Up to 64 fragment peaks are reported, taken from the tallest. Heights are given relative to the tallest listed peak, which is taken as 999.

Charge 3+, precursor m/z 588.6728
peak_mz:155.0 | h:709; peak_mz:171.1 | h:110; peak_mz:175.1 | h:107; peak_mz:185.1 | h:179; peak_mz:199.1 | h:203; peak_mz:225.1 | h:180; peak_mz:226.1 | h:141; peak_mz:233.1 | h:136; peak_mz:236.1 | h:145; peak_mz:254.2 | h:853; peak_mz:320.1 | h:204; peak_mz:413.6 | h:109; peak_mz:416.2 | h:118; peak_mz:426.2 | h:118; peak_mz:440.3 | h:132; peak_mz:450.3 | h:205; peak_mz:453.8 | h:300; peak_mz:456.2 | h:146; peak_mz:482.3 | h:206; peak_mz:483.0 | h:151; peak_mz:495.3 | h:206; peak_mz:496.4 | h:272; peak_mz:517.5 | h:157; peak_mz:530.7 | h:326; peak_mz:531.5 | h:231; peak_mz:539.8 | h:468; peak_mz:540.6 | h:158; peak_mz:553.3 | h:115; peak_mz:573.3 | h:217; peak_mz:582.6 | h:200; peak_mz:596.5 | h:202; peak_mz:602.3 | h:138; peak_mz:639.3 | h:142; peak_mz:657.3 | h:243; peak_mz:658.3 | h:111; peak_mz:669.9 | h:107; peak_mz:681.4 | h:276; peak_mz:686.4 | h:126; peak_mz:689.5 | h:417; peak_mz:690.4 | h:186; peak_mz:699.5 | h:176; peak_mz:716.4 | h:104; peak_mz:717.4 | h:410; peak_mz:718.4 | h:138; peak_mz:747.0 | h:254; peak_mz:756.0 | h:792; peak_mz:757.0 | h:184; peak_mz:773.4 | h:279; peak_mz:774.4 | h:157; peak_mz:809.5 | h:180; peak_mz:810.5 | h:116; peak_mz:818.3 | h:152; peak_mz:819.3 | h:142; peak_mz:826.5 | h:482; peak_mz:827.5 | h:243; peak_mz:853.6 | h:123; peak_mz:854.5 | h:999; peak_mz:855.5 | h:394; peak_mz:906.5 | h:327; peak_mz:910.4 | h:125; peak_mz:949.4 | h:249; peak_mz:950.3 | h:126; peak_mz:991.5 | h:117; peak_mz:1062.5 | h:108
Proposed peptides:
1) LGLR[+10.0083]PGIHHSLFGDVK[+8.0142] (99%)
Mods: a heavy SILAC label on R4 and a heavy SILAC label on K16
Monoisotopic mass: 1762.9961 Da
Precursor mass error: +0.2 ppm
Backbone bonds with an ion: 11 of 15
Protein match: Melanoma-associated antigen D2 (MAGED2, Q9UNF1)
Location: 398-413
Species: Homo sapiens
Peak identities:
ion	m/z
y1	155.0
y2	254.2
y3++	185.1
y4	426.2
y5	573.3
y6	686.4
y7	773.4
y8	910.4
y8++	456.2
b2	171.1
b4	450.3
b7	717.4
b8	854.5
b9	991.5
b9++	496.4
b10++	539.8
b11++	596.5
b12++	669.9
b14++	756.0
b7-H2O	699.5
b14-H2O++	747.0
b13-H2O++ or a7	689.5
b7 isotope	718.4
y7 isotope	774.4
b8 isotope	855.5

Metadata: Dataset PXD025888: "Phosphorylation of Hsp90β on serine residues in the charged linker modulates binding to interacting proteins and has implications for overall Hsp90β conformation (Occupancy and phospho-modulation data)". The sample was obtained from Homo sapiens. Instrument of acquisition: Orbitrap Fusion. Fragment masses are of low resolution, good to about 0.5 m/z.